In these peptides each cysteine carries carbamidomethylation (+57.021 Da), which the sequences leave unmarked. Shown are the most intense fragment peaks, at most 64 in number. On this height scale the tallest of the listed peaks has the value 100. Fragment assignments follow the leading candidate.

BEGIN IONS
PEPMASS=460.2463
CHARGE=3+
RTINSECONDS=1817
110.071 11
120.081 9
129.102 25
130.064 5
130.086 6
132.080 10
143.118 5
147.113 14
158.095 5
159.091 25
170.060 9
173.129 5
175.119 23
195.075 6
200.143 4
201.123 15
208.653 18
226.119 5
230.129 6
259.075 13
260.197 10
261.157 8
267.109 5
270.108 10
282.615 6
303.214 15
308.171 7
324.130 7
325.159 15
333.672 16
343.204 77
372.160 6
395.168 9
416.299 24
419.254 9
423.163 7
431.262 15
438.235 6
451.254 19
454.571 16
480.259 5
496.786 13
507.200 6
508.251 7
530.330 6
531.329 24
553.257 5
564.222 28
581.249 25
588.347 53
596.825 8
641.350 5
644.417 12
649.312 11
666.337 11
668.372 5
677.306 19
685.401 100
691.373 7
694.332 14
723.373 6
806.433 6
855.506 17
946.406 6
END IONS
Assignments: 685.401 (y6) | 343.204 (y6 2+) | 588.347 (y5) | 159.091 (Imm-W) | 581.249 (b5) | 531.329 (y4) | 416.299 (y3) | 175.119 (y1) | 208.653 (y3 2+) | 855.506 (y8) | 454.571 (p-NH3 3+) | 303.214 (y2) | 694.332 (b6) | 496.786 (y9 2+) | 666.337 (a6) | 110.071 (Imm-H) | 270.108 (int PGD) | 395.168 (int AEHG) | 419.254 (y8-H2O 2+) | 596.825 (y11 2+) | 324.130 (int EHG) | 308.171 (int HGI) | 230.129 (a2) | 668.372 (y6-NH3) | 267.109 (int EH) | 158.095 (y1-NH3) | 200.143 (y3-NH3 2+)
ID: WAEHGIPGDIKR
Certainty: 0.99
PTMs: none
Calculated mass: 1377.7153 Da
Precursor error: +1.3 ppm
Matched intensity: 60%
Cleavages seen: 10 of 11
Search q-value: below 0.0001
Neutral mass: 1377.717 Da
Order not fixed by the main ion series: A2-E3

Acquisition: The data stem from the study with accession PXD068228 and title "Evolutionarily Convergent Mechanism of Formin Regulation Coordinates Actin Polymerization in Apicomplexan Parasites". Sample species: Toxoplasma gondii ME49. The sample: strain: ME49; extract: in-gel tryptic digest. Protease used: trypsin. MS used: Orbitrap Eclipse.